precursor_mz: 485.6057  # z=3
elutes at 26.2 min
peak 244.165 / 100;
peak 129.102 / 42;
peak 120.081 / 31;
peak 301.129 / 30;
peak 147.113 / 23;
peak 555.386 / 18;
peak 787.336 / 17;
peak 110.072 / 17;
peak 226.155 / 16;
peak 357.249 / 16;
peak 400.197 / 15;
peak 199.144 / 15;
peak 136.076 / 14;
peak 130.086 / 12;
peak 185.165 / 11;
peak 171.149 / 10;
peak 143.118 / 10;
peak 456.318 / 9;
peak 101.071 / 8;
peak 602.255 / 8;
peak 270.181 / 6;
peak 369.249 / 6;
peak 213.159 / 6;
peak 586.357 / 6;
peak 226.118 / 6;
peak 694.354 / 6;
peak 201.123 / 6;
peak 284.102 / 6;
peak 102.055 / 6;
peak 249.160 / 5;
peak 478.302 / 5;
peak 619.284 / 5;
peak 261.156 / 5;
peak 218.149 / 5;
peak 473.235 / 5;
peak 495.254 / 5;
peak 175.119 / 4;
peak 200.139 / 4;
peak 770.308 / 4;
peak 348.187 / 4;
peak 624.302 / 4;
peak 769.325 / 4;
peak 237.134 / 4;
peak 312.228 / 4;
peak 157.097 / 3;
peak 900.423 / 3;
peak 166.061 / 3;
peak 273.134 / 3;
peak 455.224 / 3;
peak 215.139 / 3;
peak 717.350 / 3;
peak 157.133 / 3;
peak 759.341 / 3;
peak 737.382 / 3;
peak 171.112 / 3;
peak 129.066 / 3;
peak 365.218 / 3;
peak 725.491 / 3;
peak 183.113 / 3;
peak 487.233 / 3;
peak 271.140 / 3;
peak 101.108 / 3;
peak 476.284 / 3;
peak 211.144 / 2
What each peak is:
imm. Q	101.071
imm. K	101.108
imm. H	110.072
y1-H2O	129.102
y1-NH3	130.086
imm. Y	136.076
int. GI-CO	143.118
y1	147.113
int. GI	171.112
int. VV-CO	171.149
int. IV-CO	185.165
int. VV	199.144
int. IP	211.144
int. IV	213.159
y2-H2O	226.155
int. HV	237.134
y2	244.165
int. GIV	270.181
a2	273.134
b2	301.129
int. IVV	312.228
y3	357.249
int. GIVV	369.249
b3	400.197
y4	456.318
b4	487.233
y5	555.386
b5	602.255
y7	725.491
a7	759.341
b7-H2O	769.325
b7-NH3	770.308
b7	787.336
b8	900.423
Best match: YHVSDQGIVVIPK [0.99]
Molecular formula: C67H107N17O19
Monoisotopic mass: 1453.7929 Da
Mass error: +1.6 ppm
Matched intensity: 74%
Bond coverage: 11 of 12
Protein match: Glucose-1-phosphate adenylyltransferase (glgC, B6EQL6)
Location: 400-412
Measured neutral mass: 1453.795 Da
Order not fixed by the main ion series: Y1-H2

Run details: Sampled organism(s): Aliivibrio salmonicida LFI1238. Proteolysis: trypsin. Acquisition: HCD on Q Exactive.